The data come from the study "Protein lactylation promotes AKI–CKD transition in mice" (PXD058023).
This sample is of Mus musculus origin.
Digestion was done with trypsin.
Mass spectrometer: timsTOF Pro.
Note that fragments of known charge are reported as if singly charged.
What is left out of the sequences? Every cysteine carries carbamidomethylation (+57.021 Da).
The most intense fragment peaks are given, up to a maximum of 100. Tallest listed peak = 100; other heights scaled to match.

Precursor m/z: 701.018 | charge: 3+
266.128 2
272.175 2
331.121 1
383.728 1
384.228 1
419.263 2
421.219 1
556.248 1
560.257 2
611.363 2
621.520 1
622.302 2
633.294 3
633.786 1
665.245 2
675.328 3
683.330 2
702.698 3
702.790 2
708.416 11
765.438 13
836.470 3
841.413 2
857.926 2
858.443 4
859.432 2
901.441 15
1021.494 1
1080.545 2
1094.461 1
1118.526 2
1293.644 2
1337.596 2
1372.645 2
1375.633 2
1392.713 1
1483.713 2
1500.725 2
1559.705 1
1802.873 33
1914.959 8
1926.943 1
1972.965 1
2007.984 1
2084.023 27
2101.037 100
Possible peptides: {"WITK(+72.02)QEYDEAGPSIVHR": "probable"}
Molecular formula: C94H141N25O30; Calculated mass: 2100.0276 Da; Share of listed intensity explained: 65%; Cleavages seen: 11 of 16; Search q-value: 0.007; Source protein: Actin, alpha skeletal muscle (Acta1, P68134); Position in protein: 358-374; Species: Mus musculus; Peptide ends: one end was not made by the enzyme
Interpreted peaks: 272.175 a2, 560.257 b8-NH3++, 611.363 y5, 622.302 y11++, 633.294 b9++, 708.416 y6, 765.438 y7, 836.470 y8, 841.413 b6-NH3, 858.443 b6, 901.441 y15++, 1021.494 b7, 1080.545 y10, 1118.526 b8-H2O, 1372.645 y12, 1375.633 b11-H2O, 1500.725 y13, 1559.705 b13-H2O, 1914.959 y16, 1926.943 b16, 2101.037 prec